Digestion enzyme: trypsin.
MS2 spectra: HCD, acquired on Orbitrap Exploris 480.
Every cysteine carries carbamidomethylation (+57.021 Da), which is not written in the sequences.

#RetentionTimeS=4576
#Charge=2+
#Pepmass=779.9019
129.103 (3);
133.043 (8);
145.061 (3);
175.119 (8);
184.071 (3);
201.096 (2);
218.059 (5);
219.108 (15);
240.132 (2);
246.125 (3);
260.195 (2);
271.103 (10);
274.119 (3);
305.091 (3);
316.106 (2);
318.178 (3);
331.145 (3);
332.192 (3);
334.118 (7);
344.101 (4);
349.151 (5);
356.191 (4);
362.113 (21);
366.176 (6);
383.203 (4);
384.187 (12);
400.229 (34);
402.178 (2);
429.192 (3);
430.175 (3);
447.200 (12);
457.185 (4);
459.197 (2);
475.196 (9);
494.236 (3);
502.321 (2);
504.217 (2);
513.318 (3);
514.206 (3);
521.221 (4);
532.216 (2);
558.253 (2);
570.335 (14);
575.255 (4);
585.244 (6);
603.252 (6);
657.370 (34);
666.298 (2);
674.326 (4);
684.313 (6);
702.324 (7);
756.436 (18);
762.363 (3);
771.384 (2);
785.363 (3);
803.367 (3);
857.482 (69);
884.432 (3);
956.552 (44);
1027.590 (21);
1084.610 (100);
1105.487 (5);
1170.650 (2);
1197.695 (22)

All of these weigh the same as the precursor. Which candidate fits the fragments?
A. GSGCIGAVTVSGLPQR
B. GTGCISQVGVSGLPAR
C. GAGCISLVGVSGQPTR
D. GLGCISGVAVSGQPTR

Candidate A. Matching the b and y ions to the spectrum gives 18 for A, 4 for B, 2 for C and 1 for D.

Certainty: 0.99
Explained peaks: {"175.119": "y1+", "400.229": "y3+", "513.318": "y4+", "570.335": "y5+", "657.370": "y6+", "756.436": "y7+", "857.482": "y8+", "956.552": "y9+", "1027.590": "y10+", "1084.610": "y11+", "1197.695": "y12+", "145.061": "b2+", "362.113": "b4+", "475.196": "b5+", "532.216": "b6+", "603.252": "b7+", "702.324": "b8+", "803.367": "b9+", "383.203": "y3-NH3+", "184.071": "b3-H2O+", "344.101": "b4-H2O+", "457.185": "b5-H2O+", "514.206": "b6-H2O+", "585.244": "b7-H2O+", "684.313": "b8-H2O+", "785.363": "b9-H2O+", "884.432": "b10-H2O+", "334.118": "a4+", "447.200": "a5+", "674.326": "a8+", "771.384": "p-NH3++", "218.059": "internal GC", "246.125": "internal CI-CO", "274.119": "internal CI", "305.091": "internal SGC", "331.145": "internal GCI", "402.178": "internal CIGA", "133.043": "imm C(cam)"}